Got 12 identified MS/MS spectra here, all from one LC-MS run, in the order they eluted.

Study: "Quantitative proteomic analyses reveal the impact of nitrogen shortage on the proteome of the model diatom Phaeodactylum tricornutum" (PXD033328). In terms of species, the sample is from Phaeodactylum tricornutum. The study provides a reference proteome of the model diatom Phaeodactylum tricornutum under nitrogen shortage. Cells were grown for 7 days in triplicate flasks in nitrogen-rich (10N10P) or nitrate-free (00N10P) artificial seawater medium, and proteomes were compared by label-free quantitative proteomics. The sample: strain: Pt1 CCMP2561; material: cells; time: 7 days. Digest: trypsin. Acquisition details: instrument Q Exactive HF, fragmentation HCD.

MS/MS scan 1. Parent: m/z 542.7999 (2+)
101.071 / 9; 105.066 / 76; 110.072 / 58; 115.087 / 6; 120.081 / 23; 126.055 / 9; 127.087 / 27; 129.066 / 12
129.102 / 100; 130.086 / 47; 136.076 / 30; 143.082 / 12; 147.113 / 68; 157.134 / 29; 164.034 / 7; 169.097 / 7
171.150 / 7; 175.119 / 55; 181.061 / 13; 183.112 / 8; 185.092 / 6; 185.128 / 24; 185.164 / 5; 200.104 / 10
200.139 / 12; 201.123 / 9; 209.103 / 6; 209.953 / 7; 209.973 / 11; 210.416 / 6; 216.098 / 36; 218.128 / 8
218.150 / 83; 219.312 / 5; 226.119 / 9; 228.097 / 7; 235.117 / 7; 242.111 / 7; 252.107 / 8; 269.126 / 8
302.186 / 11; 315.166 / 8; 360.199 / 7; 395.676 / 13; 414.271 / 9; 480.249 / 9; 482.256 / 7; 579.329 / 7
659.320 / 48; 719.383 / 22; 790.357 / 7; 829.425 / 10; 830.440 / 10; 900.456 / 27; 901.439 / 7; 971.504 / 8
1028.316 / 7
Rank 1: LAAGLGNQGGAR, probability 90%
Calculated monoisotopic mass: 1083.5785 Da; Mass error: +6.2 ppm; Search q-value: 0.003; Protein match: Uncharacterized protein (PTTT1_LOCUS22946, A0A8J9SW11); Position in protein: 29-40; Neutral mass: 1083.585 Da
What each peak is:
- 175.119: y1
- 360.199: y4
- 659.320: y7
- 829.425: y9
- 900.456: y10
- 971.504: y11
- 185.128: b2
- 579.329: b7-H2O
- 157.134: a2
- 101.071: Q immonium

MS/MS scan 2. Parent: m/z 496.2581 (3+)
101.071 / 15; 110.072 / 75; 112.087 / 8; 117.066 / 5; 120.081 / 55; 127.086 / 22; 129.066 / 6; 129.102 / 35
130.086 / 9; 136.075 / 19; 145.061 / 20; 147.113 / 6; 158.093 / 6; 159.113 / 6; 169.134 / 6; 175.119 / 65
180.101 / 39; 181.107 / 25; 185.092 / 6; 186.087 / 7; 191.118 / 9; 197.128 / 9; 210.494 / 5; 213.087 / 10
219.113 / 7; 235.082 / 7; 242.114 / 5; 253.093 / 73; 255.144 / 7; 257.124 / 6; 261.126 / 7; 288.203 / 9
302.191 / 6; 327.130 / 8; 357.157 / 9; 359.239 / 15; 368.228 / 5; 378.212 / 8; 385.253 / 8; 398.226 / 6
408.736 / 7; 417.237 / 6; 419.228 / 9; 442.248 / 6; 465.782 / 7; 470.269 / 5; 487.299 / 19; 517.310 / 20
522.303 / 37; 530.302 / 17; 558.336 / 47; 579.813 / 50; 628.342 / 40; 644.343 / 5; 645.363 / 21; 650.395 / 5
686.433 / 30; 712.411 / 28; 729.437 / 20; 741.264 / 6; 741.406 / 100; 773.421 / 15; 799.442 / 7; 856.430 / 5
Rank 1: SGSPDNLSSTRPIR, probability 99%
Calculated monoisotopic mass: 1485.7536 Da; Mass error: -0.7 ppm; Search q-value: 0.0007; Protein match: Uncharacterized protein (PTTT1_LOCUS5842, A0A8J9S0F3); Position in protein: 181-194; Neutral mass: 1485.752 Da
What each peak is:
- 175.119: y1
- 288.203: y2
- 385.253: y3
- 729.437: y6
- 408.736: y7++
- 522.303: y9++
- 579.813: y10++
- 628.342: y11++
- 419.228: y11+++
- 145.061: b2
- 158.093: y1-NH3
- 368.228: y3-NH3
- 712.411: y6-NH3
- 799.442: y7-NH3
- 117.066: a2
- 242.114: int(GSP)
- 327.130: int(PDN)
- 112.087: R-NH3 immonium

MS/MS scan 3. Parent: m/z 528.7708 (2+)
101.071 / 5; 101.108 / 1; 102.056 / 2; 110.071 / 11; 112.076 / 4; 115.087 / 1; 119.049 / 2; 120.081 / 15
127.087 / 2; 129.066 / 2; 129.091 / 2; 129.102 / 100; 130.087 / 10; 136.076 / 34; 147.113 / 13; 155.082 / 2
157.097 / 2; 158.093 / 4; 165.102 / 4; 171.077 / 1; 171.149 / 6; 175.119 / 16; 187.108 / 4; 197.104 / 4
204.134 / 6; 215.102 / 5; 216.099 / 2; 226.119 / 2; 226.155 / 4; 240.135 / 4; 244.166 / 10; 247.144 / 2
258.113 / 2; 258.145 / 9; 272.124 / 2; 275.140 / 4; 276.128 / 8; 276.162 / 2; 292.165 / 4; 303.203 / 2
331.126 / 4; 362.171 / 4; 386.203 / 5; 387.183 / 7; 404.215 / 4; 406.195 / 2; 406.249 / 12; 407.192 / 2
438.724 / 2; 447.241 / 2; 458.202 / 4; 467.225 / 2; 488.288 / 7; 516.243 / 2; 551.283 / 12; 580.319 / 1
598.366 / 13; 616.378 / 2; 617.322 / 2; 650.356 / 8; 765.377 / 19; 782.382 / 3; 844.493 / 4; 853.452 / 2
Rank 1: YKDVFQEK, probability 99%
Calculated monoisotopic mass: 1055.5288 Da; Mass error: -1.6 ppm; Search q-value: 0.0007; Protein match: dihydrolipoyllysine-residue succinyltransferase (PTTT1_LOCUS31782, A0A8J9SZL0); Position in protein: 191-198; Neutral mass: 1055.527 Da
What each peak is:
- 147.113: y1
- 404.215: y3
- 551.283: y4
- 650.356: y5
- 765.377: y6
- 447.241: y7++
- 292.165: b2
- 407.192: b3
- 129.102: y1-H2O
- 130.087: y1-NH3
- 258.145: y2-H2O
- 386.203: y3-H2O
- 387.183: y3-NH3
- 438.724: y7-NH3++
- 275.140: b2-NH3
- 362.171: int(DVF)
- 101.071: Q immonium
- 101.108: K immonium
- 102.056: E immonium
- 120.081: F immonium
- 136.076: Y immonium

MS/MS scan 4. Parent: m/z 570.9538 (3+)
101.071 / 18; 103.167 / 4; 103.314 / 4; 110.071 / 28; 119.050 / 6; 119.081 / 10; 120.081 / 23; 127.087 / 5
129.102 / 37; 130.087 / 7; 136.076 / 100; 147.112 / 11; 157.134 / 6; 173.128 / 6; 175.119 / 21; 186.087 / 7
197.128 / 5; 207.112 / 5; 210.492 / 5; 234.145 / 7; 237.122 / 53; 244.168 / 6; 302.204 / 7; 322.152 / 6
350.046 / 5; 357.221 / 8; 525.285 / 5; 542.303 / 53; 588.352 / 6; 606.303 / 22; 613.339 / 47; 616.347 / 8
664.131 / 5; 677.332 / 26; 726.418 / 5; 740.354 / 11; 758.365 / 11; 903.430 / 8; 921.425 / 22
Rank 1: KVEQEGSYLAGQVM[Oxidation]R, probability 90%
Calculated monoisotopic mass: 1709.8407 Da; Mass error: -0.6 ppm; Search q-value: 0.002; Protein match: MICOS complex subunit (PTTT1_LOCUS42908, A0A8J9X704); Position in protein: 55-69; Neutral mass: 1709.840 Da
What each peak is:
- 175.119: y1
- 322.152: y2
- 606.303: y5
- 677.332: y6
- 758.365: b7
- 921.425: b8
- 357.221: y3-CH4SO
- 542.303: y5-CH4SO
- 613.339: y6-CH4SO
- 726.418: y7-CH4SO
- 740.354: b7-H2O
- 903.430: b8-H2O
- 101.071: Q immonium
- 136.076: Y immonium

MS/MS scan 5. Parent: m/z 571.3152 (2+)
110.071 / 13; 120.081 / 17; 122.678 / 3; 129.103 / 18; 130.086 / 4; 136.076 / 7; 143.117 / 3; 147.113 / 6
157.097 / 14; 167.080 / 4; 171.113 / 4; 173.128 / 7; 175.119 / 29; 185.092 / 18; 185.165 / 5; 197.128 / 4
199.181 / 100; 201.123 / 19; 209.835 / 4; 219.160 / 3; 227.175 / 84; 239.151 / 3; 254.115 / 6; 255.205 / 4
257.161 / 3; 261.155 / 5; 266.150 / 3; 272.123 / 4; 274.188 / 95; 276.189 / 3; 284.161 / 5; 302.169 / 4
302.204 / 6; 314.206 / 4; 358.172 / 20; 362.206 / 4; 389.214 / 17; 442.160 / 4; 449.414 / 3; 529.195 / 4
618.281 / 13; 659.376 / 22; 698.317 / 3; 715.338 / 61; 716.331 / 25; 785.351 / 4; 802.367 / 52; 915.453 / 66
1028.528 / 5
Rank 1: LLLSPNDDVR, probability 99%
Calculated monoisotopic mass: 1140.6139 Da; Mass error: +1.7 ppm; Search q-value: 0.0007; Protein match: Importin subunit alpha (PHATRDRAFT_29174, B7G5I4); Position in protein: 180-189; Neutral mass: 1140.616 Da
What each peak is:
- 175.119: y1
- 274.188: y2
- 389.214: y3
- 618.281: y5
- 715.338: y6
- 358.172: y6++
- 802.367: y7
- 915.453: y8
- 1028.528: y9
- 227.175: b2
- 257.161: y2-NH3
- 199.181: a2
- 157.097: int(SP-CO)
- 167.080: int(SP-H2O)
- 173.128: int(LS-CO)
- 185.092: int(SP)
- 201.123: int(LS)
- 314.206: int(LLS)
- 442.160: int(PNDD)

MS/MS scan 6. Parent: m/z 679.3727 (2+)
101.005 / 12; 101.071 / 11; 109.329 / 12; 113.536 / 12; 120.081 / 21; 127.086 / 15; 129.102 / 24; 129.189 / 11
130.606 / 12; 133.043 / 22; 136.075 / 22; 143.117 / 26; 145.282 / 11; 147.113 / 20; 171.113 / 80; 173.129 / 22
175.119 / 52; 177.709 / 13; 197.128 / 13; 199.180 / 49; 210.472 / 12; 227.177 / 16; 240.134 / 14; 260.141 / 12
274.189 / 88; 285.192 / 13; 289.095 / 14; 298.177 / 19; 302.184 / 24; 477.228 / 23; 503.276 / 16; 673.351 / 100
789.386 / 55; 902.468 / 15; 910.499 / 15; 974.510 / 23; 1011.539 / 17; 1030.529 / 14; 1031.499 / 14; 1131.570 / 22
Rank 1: LLTGALNATGGDVR, probability 90%
Calculated monoisotopic mass: 1356.7361 Da; Mass error: -3.9 ppm; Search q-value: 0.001; Protein match: ABC transporter domain-containing protein (PHATRDRAFT_51174, B7G8Y2); Position in protein: 419-432; Neutral mass: 1356.731 Da
What each peak is:
- 175.119: y1
- 274.189: y2
- 789.386: y8
- 902.468: y9
- 1030.529: y11
- 1131.570: y12
- 227.177: b2
- 199.180: a2

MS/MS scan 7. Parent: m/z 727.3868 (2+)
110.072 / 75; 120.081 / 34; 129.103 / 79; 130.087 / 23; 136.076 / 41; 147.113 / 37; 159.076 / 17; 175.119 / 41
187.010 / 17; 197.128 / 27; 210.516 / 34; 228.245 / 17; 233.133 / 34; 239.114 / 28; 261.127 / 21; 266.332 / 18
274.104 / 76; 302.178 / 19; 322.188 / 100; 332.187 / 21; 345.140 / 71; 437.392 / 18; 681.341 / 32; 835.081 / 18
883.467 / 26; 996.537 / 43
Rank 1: SADALLEASHQLAK, probability 90%
Calculated monoisotopic mass: 1452.7573 Da; Mass error: +1.2 ppm; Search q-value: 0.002; Protein match: Uncharacterized protein (PHATRDRAFT_49924, B7GCB8); Position in protein: 321-334; Neutral mass: 1452.759 Da
What each peak is:
- 147.113: y1
- 883.467: y8
- 996.537: y9
- 159.076: b2
- 274.104: b3
- 345.140: b4
- 129.103: y1-H2O
- 130.087: y1-NH3
- 110.072: H immonium

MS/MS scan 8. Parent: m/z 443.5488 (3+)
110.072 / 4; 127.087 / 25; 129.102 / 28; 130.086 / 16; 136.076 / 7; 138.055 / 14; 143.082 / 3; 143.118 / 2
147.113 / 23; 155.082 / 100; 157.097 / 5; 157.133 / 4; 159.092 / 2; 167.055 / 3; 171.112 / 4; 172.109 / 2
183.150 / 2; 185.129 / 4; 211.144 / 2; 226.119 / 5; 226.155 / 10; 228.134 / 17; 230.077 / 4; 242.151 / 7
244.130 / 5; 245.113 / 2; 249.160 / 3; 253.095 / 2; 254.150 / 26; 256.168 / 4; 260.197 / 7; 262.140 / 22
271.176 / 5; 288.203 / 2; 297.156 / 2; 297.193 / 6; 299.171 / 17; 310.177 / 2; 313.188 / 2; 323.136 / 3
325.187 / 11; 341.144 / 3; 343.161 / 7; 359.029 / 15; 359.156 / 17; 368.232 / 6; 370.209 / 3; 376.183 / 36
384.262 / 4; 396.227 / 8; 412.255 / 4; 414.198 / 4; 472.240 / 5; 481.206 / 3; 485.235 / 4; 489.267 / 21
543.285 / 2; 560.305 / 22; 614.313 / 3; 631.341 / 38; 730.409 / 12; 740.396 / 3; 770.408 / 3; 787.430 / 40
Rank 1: AM[Oxidation]SPWHDIDLK, probability 90%
Calculated monoisotopic mass: 1327.6231 Da; Mass error: +1.1 ppm; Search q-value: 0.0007; Protein match: Inorganic diphosphatase (PTTT1_LOCUS15832, A0A8J9S3X8); Position in protein: 24-34; Neutral mass: 1327.625 Da
What each peak is:
- 147.113: y1
- 260.197: y2
- 740.396: y6
- 129.102: y1-H2O
- 130.086: y1-NH3
- 155.082: b2-CH4SO
- 110.072: H immonium
- 159.092: W immonium

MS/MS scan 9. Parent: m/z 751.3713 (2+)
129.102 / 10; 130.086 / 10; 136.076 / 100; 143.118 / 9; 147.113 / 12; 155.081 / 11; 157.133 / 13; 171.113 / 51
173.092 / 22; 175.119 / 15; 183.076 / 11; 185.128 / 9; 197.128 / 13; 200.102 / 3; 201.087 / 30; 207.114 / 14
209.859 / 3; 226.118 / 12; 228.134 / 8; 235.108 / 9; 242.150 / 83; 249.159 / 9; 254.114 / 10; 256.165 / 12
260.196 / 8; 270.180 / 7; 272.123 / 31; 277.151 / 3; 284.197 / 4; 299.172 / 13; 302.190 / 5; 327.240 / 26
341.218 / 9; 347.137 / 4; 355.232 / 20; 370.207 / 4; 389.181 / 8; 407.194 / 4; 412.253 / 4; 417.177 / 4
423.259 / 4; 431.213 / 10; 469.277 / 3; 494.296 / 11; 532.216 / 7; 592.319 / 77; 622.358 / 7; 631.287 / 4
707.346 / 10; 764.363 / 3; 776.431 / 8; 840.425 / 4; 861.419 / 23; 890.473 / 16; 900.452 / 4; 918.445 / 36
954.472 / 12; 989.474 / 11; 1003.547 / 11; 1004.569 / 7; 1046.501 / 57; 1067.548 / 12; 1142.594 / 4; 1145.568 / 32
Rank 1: EAAYLNAM[Oxidation]QAYLK, probability 99%
Calculated monoisotopic mass: 1500.7283 Da; Mass error: -0.1 ppm; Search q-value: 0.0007; Protein match: Uncharacterized protein (PTTT1_LOCUS765, A0A8J9WZ54); Position in protein: 36-48; Neutral mass: 1500.728 Da
What each peak is:
- 147.113: y1
- 260.196: y2
- 423.259: y3
- 494.296: y4
- 622.358: y5
- 840.425: y7
- 954.472: y8
- 1067.548: y9
- 201.087: b2
- 272.123: b3
- 129.102: y1-H2O
- 130.086: y1-NH3
- 776.431: y7-CH4SO
- 890.473: y8-CH4SO
- 183.076: b2-H2O
- 254.114: b3-H2O
- 417.177: b4-H2O
- 173.092: a2
- 299.172: int(LNA)
- 347.137: int(AM[Oxidation]Q)
- 136.076: Y immonium

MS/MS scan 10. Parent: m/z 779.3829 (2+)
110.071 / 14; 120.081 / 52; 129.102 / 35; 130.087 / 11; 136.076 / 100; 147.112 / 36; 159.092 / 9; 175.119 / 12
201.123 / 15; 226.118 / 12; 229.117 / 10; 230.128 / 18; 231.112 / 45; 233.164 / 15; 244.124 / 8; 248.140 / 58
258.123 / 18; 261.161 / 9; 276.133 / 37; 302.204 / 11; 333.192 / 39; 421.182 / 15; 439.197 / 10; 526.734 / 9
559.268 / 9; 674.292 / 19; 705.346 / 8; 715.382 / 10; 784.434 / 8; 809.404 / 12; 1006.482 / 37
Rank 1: QFYISVDKEDWK, probability 99%
Calculated monoisotopic mass: 1556.7511 Da; Mass error: +0.1 ppm; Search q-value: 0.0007; Protein match: RNA helicase (PTTT1_LOCUS44432, A0A8J9X627); Position in protein: 167-178; Neutral mass: 1556.751 Da
What each peak is:
- 147.112: y1
- 333.192: y2
- 1006.482: y8
- 276.133: b2
- 439.197: b3
- 129.102: y1-H2O
- 130.087: y1-NH3
- 258.123: b2-H2O
- 421.182: b3-H2O
- 248.140: a2
- 201.123: int(IS)
- 120.081: F immonium
- 136.076: Y immonium
- 159.092: W immonium

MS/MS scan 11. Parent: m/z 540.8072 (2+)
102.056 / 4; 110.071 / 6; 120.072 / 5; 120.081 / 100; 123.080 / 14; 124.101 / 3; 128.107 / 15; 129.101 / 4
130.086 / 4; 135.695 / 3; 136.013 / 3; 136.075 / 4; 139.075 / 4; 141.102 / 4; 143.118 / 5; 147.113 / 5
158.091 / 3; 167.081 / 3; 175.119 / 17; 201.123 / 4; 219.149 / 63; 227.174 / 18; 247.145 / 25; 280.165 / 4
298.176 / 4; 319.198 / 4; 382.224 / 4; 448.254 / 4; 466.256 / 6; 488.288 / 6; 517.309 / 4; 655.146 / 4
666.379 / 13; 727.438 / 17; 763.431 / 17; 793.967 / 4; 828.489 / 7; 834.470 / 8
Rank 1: FVAPSLFATK, probability 99%
Calculated monoisotopic mass: 1079.6015 Da; Mass error: -1.6 ppm; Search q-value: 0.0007; Protein match: Small ribosomal subunit protein eS1 (PHATRDRAFT_17545, B7FPM3); Position in protein: 32-41; Neutral mass: 1079.600 Da
What each peak is:
- 147.113: y1
- 319.198: y3
- 666.379: y6
- 763.431: y7
- 382.224: y7++
- 834.470: y8
- 247.145: b2
- 129.101: y1-H2O
- 130.086: y1-NH3
- 448.254: y4-H2O
- 219.149: a2
- 201.123: int(SL)
- 280.165: int(PSL-H2O)
- 298.176: int(PSL)
- 120.081: F immonium

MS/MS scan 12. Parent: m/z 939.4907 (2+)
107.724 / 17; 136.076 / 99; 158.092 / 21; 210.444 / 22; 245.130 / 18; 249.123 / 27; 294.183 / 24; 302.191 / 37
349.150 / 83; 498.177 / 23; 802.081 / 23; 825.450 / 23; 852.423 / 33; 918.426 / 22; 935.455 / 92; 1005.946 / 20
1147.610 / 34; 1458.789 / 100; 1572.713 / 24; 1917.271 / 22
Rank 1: NAYAPTIVLPETAFSQR, probability 90%
Calculated monoisotopic mass: 1876.9683 Da; Mass error: -0.8 ppm; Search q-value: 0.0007; Protein match: isoleucine--tRNA ligase (PHATRDRAFT_17198, B7FRF4); Position in protein: 59-75; Neutral mass: 1876.967 Da
What each peak is:
- 935.455: y8
- 1147.610: y10
- 1458.789: y13
- 349.150: b3
- 918.426: y8-NH3
- 158.092: a2
- 136.076: Y immonium